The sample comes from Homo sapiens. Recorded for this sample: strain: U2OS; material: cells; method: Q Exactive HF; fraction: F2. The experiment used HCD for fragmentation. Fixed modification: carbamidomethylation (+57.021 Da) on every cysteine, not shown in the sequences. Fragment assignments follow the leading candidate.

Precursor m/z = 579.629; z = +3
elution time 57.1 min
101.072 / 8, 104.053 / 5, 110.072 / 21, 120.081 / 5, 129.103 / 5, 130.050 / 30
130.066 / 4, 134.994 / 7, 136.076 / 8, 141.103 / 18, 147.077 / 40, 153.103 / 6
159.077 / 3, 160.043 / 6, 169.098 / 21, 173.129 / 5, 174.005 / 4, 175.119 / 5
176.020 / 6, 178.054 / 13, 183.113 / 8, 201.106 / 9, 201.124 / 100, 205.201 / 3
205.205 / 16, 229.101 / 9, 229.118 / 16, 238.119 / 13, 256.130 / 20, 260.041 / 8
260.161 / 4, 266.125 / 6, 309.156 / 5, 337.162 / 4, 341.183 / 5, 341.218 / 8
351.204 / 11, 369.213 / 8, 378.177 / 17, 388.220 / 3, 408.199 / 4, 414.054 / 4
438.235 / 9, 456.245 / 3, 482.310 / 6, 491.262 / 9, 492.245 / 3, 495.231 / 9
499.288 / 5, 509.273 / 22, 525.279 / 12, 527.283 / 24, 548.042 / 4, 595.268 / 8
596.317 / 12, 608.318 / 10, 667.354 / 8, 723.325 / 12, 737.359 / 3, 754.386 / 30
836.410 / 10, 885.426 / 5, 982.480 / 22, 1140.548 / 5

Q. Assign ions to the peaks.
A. 147.08 = y1+ +Q | 260.16 = y2+ +L | 388.22 = y3+ +Q | 525.28 = y4+ +H | 596.32 = y5+ +A | 667.35 = y6+ +A | 754.39 = y7+ +S | 885.43 = y8+ +M | 982.48 = y9+ +P | 1140.55 = y11+ +SA | 229.12 = b2+ +DL | 130.05 = y1-NH3+ | 737.36 = y7-NH3+ | 201.12 = a2+ | 141.10 = PA-CO internal | 159.08 = AS internal | 169.10 = PA internal | 201.11 = PM-CO internal | 229.10 = PM internal | 238.12 = PAS-H2O internal | 256.13 = PAS internal | 266.13 = HQ internal | 337.16 = AHQ internal | 369.21 = LPAS internal | 408.20 = AAHQ internal | 456.25 = PASLS internal | 527.28 = PASLSA internal | 595.27 = PMSAAH internal | 101.07 = imm Q | 104.05 = imm M | 110.07 = imm H

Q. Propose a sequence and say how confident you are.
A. DLPASLSAPMSAAHQLQ
How sure: near certain, 99%

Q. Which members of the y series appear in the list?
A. y1, y2, y3, y4, y5, y6, y7, y8, y9 and y11.